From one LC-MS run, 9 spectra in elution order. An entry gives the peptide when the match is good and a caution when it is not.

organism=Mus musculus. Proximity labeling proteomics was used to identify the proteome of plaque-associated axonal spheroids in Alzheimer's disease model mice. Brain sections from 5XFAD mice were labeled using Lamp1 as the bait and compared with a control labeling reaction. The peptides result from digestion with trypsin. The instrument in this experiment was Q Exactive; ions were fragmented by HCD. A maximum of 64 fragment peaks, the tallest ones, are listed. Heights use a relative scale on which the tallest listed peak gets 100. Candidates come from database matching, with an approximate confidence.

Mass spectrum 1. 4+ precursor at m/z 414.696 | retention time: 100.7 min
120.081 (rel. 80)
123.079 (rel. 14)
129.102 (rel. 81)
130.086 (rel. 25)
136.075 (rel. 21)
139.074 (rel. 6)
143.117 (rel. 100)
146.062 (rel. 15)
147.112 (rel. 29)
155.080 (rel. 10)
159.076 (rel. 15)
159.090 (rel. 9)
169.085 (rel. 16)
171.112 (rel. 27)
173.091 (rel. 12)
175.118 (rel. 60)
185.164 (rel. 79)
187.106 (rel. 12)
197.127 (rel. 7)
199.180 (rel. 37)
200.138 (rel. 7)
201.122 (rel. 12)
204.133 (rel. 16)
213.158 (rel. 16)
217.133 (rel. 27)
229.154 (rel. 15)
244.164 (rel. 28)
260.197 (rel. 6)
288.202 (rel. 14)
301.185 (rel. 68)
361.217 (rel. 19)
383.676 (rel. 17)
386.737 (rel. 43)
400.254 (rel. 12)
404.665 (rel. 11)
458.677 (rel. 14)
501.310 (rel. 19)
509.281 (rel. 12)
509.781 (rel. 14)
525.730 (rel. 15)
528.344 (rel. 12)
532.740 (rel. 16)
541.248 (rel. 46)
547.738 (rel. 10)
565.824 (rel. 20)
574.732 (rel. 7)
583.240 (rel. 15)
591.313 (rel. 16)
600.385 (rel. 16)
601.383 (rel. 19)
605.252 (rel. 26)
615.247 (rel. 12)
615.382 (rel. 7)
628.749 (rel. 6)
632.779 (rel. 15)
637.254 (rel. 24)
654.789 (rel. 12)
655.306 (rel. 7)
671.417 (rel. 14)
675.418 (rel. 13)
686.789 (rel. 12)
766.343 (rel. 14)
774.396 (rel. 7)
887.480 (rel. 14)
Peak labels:
ion	m/z
y1+ +R	175.12
y3+ +SV	361.22
y8++	458.68
y11++ +DLE	637.25
y12++ +V	686.79
b2+ +AV	171.11
y11-CH4SO++	605.25
y12-CH4SO++	654.79
a2+	143.12
Leading candidate: AVLVDLEPGTM(ox)DSVR + a calcium ion in place of two protons (+37.947 Da) (site open) (prob. 35%) / AVLVDLEP(ox)GTMDSVR and a calcium ion in place of two protons (+37.947 Da), position not fixed by the fragments (prob. 5%)
Too few site-determining ions to place the modification firmly.
Neutral mass: 1654.755 Da

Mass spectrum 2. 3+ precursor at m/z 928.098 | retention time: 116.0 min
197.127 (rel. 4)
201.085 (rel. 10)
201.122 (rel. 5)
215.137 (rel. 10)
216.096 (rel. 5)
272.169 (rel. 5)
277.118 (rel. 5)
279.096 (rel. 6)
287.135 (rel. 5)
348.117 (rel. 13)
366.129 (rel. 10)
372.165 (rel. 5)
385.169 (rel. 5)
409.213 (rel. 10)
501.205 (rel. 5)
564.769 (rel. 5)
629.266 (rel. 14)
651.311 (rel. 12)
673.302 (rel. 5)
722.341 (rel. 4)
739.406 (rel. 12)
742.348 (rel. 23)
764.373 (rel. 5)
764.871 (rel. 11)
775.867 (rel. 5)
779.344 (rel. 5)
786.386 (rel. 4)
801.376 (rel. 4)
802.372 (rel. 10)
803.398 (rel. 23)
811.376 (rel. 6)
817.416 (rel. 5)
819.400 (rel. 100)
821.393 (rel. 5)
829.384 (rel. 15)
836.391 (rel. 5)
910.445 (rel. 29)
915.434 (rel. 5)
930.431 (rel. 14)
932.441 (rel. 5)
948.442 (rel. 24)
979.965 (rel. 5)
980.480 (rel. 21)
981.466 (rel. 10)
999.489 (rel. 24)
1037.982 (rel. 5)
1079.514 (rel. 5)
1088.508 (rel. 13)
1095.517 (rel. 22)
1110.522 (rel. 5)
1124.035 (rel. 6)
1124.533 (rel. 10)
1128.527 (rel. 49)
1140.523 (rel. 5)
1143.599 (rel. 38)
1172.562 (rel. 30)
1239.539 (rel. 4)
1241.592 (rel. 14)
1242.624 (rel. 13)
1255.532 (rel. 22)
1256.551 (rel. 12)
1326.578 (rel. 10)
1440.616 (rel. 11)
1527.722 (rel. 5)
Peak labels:
ion	m/z
y3+ +M(diox)VK	409.21
y5+ +NQ	651.31
y6+ +A	722.34
y7+ +P	819.40
y8+ +E	948.44
y9+ +F	1095.52
y10+ +C(cam)	1255.53
y11+ +A	1326.58
y12+ +N	1440.62
b3+ +AYH	372.17
b4+ +E	501.21
b5+ +Q	629.27
b6+ +L	742.35
b7+ +S	829.38
b9+ +VA	999.49
b10+ +E	1128.53
b10++	564.77
b11+ +I	1241.59
b14+ +TNA	1527.72
b14++	764.37
y7-NH3+	802.37
y8-H2O+	930.43
b7-H2O+	811.38
b8-H2O+	910.45
b9-H2O+	981.47
b10-H2O+	1110.52
internal IT-H2O	197.13
internal AE	201.09
internal LS	201.12
internal IT	215.14
internal TN	216.10
internal FE	277.12
internal TNA	287.14
Leading candidate: AYHEQLSVAEITNAC(cam)FEPANQM(diox)VK (prob. 90%)
Cleavages seen: 17 of 23 | Neutral mass: 2781.272 Da | Residues whose order the peaks leave open: A1-H3, V8-A9, N20-Q21, M22-K24

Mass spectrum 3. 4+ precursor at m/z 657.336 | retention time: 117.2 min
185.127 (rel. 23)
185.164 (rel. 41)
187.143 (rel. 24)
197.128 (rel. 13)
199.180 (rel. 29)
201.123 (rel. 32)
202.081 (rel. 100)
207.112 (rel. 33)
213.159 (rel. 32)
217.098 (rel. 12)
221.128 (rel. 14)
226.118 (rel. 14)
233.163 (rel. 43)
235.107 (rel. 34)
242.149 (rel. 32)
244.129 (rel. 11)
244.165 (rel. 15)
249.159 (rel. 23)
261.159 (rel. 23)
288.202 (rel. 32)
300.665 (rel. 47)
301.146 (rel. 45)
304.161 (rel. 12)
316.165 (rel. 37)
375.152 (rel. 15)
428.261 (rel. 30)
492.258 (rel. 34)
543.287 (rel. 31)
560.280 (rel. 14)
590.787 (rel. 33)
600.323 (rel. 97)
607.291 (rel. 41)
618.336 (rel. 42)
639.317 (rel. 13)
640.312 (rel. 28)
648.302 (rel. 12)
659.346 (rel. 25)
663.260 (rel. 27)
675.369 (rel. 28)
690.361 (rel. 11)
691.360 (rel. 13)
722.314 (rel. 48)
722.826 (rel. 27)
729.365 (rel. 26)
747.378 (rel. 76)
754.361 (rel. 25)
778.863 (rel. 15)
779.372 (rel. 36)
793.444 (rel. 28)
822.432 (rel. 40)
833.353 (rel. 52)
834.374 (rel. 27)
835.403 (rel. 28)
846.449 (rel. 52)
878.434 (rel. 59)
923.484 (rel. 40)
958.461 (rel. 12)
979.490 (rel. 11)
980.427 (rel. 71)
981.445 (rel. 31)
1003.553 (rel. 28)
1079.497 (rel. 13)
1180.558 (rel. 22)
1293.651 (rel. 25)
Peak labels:
ion	m/z
y2+ +LR	288.20
y4+ +W(ox)Q	618.34
y5+ +E	747.38
y6+ +V	846.45
b2+ +LQ	242.15
b5++ +VEH	304.16
b10+	1180.56
b10++	590.79
b11+ +I	1293.65
y4-H2O+	600.32
y5-H2O+	729.37
Leading candidate: LQVEHPVTEM(ox)ITGTDLVEW(ox)QLR (prob. 35%)
Neutral mass: 2625.315 Da

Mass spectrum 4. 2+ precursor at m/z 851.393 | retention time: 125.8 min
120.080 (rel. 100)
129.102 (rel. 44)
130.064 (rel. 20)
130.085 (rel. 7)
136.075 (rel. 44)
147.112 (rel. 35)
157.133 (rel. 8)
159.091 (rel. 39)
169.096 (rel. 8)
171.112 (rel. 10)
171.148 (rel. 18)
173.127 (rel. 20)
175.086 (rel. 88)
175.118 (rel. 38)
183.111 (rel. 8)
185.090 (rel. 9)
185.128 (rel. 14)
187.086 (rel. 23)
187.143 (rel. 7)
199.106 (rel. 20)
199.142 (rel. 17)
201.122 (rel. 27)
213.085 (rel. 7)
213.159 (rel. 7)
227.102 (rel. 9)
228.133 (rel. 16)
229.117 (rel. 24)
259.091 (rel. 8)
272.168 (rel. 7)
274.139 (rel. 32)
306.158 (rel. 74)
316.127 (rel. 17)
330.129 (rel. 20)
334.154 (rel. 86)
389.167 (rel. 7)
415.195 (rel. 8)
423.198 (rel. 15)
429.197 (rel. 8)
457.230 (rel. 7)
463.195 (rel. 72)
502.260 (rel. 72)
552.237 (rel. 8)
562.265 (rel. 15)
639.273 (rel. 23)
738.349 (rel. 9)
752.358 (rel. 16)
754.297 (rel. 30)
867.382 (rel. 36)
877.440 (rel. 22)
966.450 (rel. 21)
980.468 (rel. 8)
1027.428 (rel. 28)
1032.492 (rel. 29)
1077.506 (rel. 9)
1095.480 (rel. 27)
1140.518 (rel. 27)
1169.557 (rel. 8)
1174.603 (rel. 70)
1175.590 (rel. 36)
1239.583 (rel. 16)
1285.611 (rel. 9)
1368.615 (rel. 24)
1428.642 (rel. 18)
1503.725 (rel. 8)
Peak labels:
ion	m/z
y3+ +PTG	274.14
y4+ +D	389.17
y10+	1027.43
y11+ +I	1140.52
y12+ +V	1239.58
y13+ +E	1368.62
b2+ +FW	334.15
b3+ +E	463.20
b4+ +V	562.27
b12+	1428.64
a2+	306.16
internal WEV	415.20
internal HGID	423.20
imm. F	120.08
imm. W	159.09
Leading candidate: FWEVISDEHGIDPTG (prob. 99%)
Cleavages seen: 6 of 14 | Neutral mass: 1700.771 Da | Peptide ends: one end was not made by the enzyme | Residues whose order the peaks leave open: F1-W2, S6-I11, P13-G15

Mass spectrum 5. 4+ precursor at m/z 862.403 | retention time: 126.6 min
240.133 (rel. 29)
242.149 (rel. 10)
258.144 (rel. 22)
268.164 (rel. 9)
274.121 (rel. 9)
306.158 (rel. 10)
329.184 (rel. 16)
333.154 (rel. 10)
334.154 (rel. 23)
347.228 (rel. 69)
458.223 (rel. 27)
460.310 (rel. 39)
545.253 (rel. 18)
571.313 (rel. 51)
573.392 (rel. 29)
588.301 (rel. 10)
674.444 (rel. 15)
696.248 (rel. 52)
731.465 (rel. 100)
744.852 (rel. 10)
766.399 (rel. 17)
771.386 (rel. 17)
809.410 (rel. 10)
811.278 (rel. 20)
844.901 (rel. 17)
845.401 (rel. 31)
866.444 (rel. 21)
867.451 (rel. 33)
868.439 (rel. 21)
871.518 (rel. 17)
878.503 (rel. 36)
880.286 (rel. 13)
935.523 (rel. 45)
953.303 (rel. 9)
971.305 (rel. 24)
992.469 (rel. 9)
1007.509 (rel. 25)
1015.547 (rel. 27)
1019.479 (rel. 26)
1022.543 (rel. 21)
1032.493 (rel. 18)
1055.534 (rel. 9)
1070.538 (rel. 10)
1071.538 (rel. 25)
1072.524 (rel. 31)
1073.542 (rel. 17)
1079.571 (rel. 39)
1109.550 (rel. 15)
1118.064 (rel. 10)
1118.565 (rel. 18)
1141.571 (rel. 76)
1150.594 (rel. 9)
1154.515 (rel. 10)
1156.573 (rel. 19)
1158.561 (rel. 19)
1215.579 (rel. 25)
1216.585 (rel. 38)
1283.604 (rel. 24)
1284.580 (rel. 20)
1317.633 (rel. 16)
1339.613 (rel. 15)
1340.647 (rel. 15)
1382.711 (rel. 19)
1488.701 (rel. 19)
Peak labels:
ion	m/z
y3+ +ISK	347.23
y4+ +L	460.31
y5+ +L	573.39
y6+ +T	674.44
y7+ +G	731.47
y8+ +M(ox)	878.50
y9+ +G	935.52
y10+ +S	1022.54
y11+ +G	1079.57
y23++	1118.06
b2+ +KE	258.14
b3+ +A	329.18
b4+ +E	458.22
b5+ +S	545.25
b6+ +C(triox)	696.25
b7+ +D	811.28
b8+ +C(cam)	971.31
y9-CH4SO+	871.52
y21-NH3++	1007.51
y23-NH3++	1109.55
b2-H2O+	240.13
b8-H2O+	953.30
internal LQ	242.15
internal C(cam)L	274.12
internal QGF	333.15
y23++ M+1	1118.57
Leading candidate: KEAESC(triox)DC(cam)LQGFQLTHSLGGGTGSGM(ox)GTLLISK (prob. 90%)
Cleavages seen: 17 of 32 | Neutral mass: 3445.583 Da | Residues whose order the peaks leave open: K1-E2, L9-Q10, G11-T22, I31-K33

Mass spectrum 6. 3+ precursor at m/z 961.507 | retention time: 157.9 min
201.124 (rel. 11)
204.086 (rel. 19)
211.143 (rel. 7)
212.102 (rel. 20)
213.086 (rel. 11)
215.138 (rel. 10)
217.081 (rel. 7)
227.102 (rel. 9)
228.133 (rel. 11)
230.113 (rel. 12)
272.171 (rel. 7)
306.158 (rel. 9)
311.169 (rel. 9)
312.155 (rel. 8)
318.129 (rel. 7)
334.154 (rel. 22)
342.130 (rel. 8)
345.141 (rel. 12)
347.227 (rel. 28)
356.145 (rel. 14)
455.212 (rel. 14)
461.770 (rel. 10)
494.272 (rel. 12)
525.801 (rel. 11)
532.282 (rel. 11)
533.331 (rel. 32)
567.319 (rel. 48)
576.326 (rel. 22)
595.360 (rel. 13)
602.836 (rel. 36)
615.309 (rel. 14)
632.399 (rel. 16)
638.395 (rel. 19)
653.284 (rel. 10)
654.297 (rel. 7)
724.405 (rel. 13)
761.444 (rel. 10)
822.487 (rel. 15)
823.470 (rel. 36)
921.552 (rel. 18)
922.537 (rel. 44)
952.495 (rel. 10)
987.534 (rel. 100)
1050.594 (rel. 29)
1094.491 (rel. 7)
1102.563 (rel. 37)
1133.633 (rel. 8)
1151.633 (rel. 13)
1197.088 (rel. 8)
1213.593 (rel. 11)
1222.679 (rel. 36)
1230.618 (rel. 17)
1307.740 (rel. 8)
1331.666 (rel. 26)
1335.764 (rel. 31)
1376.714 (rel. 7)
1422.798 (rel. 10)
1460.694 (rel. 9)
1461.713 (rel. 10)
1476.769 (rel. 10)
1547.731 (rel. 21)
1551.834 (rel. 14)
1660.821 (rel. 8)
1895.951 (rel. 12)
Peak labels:
ion	m/z
y3+ +TVK	347.23
y5+ +SV	533.33
y6+ +V	632.40
y7+ +E	761.44
y9+ +PE	987.53
y9++	494.27
y10+ +D	1102.56
y11+ +Q	1230.62
y12+ +T	1331.67
y13+ +E	1460.69
y14+ +S	1547.73
y15+ +L	1660.82
b5+	595.36
b6+ +Q(deam)	724.41
b7+ +V	823.47
b8+ +V	922.54
b8++	461.77
b9+ +Q	1050.59
b9++	525.80
b10+ +T	1151.63
b10++	576.33
b11+ +A	1222.68
b12+ +L	1335.76
b13+ +S	1422.80
b14+ +E	1551.83
b17+ +TQD	1895.95
y4-NH3++	215.14
y11-NH3+	1213.59
b10-H2O+	1133.63
b10-H2O++	567.32
b11-H2O++	602.84
internal LS	201.12
internal PL	211.14
internal QT-H2O	212.10
internal DP	213.09
internal SE	217.08
internal PE	227.10
internal VQ	228.13
internal QT	230.11
internal SET	318.13
internal DPE	342.13
internal TQD	345.14
internal PEE	356.15
internal PEEV	455.21
Leading candidate: RPLIDQ(deam)VVQTALSETQDPEEVSVTVK (prob. 99%)
Cleavages seen: 17 of 25 | Neutral mass: 2881.499 Da | Residues whose order the peaks leave open: R1-D5, P18-E19, S22-V23, T24-K26

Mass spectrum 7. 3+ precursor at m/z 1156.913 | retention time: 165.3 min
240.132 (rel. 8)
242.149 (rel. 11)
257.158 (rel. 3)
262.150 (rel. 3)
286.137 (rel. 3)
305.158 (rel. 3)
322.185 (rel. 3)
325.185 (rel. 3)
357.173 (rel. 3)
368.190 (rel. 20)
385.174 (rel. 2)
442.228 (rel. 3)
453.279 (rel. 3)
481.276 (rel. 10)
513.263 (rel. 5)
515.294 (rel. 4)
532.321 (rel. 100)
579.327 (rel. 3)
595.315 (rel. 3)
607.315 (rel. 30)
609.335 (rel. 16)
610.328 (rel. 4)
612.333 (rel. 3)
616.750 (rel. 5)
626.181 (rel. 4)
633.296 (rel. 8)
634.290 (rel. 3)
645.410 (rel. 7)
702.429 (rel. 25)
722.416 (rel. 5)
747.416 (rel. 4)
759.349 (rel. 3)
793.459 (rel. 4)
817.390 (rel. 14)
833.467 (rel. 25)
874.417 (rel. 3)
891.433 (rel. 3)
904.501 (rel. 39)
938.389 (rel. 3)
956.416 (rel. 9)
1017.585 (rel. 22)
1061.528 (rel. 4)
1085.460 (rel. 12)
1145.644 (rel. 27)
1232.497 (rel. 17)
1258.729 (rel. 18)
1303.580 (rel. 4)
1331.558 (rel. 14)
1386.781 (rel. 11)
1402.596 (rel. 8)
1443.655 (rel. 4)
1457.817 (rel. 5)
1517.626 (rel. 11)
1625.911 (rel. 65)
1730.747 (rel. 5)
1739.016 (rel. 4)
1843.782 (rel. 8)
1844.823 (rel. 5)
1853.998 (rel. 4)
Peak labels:
ion	m/z
y2+ +FR	322.19
y4+ +PL	532.32
y5+ +I	645.41
y6+ +G	702.43
y7+ +M	833.47
y8+ +A	904.50
y9+ +I	1017.59
y10+ +Q	1145.64
y11+ +L	1258.73
y12+ +Q	1386.78
y13+ +A	1457.82
y15+ +PA	1625.91
y16+ +L	1739.02
b2+ +LQ	242.15
b5+ +VEH	607.32
b8+ +PC(triox)T	956.42
b9+ +E	1085.46
b10+ +M(ox)	1232.50
b10++	616.75
b11+ +V	1331.56
b12+ +A	1402.60
b13+ +D	1517.63
b15+ +VN	1730.75
y2-NH3+	305.16
y4-NH3+	515.29
b8-H2O+	938.39
internal PAA	240.13
internal VAD	286.14
internal NLP	325.19
internal QVE	357.17
internal PAAQ	368.19
internal DVNL	442.23
internal PAAQL	481.28
internal PAAQLQ	609.34
internal PC(triox)TEM(ox)	626.18
Leading candidate: LQVEHPC(triox)TEM(ox)VADVNLPAAQLQIAMGIPLFR (prob. 85%)
Cleavages seen: 21 of 30 | From protein: Acetyl-CoA carboxylase 1 (Acaca, Q5SWU9) | Neutral mass: 3467.717 Da | Residues whose order the peaks leave open: L1-Q2, V3-H5, P6-T8, V14-N15, P17-A18, P28-L29, F30-R31

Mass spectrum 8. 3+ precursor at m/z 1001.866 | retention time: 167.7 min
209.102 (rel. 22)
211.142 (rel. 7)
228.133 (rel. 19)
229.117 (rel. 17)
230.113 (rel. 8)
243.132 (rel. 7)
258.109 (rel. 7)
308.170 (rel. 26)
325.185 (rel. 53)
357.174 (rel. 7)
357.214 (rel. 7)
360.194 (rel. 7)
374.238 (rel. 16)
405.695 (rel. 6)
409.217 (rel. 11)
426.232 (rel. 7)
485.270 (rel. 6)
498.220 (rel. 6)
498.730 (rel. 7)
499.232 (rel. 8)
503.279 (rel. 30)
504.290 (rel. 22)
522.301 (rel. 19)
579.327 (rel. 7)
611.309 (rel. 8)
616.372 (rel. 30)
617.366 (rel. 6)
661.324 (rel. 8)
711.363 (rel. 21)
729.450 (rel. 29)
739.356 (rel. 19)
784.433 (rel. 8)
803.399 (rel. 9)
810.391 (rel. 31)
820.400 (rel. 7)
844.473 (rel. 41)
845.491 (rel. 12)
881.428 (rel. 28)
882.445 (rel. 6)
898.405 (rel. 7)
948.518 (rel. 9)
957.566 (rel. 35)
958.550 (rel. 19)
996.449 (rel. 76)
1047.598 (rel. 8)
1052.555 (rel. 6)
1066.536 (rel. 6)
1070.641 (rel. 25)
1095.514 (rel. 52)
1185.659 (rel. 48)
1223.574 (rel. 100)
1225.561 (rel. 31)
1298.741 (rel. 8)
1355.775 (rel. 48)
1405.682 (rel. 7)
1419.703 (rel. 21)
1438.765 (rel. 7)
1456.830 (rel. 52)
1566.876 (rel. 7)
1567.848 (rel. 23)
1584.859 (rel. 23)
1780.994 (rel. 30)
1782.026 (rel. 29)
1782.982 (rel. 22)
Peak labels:
ion	m/z
y3+ +QVK	374.24
y4+ +Q(deam)	503.28
y5+ +L	616.37
y6+ +I	729.45
y7+ +D	844.47
y8+ +L	957.57
y9+ +L	1070.64
y10+ +D	1185.66
y11+ +L	1298.74
y12+ +G	1355.78
y13+ +T	1456.83
y14+ +Q	1584.86
y16+ +PV	1780.99
b2+ +AH	209.10
b3+ +V	308.17
b4+ +T	409.22
b5+ +L	522.30
b6+ +G	579.33
b7+ +C(cam)	739.36
b8+ +A	810.39
b8++	405.70
b9+ +A	881.43
b10+ +D	996.45
b10++	498.73
b11+ +V	1095.51
b12+ +Q	1223.57
b14+ +PV	1419.70
y3-NH3+	357.21
y4-H2O+	485.27
y14-H2O+	1566.88
y14-NH3+	1567.85
y14-NH3++	784.43
b5-H2O+	504.29
internal VQ	228.13
internal LD	229.12
internal QT	230.11
internal LQ(deam)	243.13
internal Q(deam)Q	258.11
internal VQP	325.19
internal Q(deam)QV	357.17
internal PVQT	426.23
b10++ M+1	499.23
Leading candidate: AHVTLGC(cam)AADVQPVQTGLDLLDILQ(deam)QVK (prob. 95%)
Cleavages seen: 23 of 27 | From protein: 2',3'-cyclic-nucleotide 3'-phosphodiesterase (Cnp, P16330) | Neutral mass: 3002.576 Da | Residues whose order the peaks leave open: A1-H2, P13-V14, Q26-K28

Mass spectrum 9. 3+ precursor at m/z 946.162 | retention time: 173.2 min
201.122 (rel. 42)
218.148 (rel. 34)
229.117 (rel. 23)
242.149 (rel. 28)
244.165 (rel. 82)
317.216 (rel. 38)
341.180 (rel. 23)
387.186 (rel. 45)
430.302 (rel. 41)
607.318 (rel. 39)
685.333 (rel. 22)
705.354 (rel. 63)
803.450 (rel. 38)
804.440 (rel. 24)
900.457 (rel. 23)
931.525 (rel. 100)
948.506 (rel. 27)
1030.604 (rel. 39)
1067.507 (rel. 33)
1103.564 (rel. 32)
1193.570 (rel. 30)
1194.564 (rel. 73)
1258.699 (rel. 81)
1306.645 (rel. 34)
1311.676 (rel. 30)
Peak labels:
ion	m/z
y2+ +AK	218.15
y3+ +V	317.22
y4+ +L	430.30
y8+	931.53
y9+ +V	1030.60
y11+ +DL	1258.70
b2+ +LQ	242.15
b5+ +VEH	607.32
b7+ +PV	803.45
b10+ +TEC(cam)	1193.57
b11+ +I	1306.65
y2-NH3+	201.12
internal VE	229.12
internal TGLD	387.19
b10+ M+1	1194.56
Leading candidate: LQVEHPVTEC(cam)ITGLDLVQEMILVAK as its M+1 isotope (prob. 80%)
Neutral mass: 2835.464 Da (M+1 peak)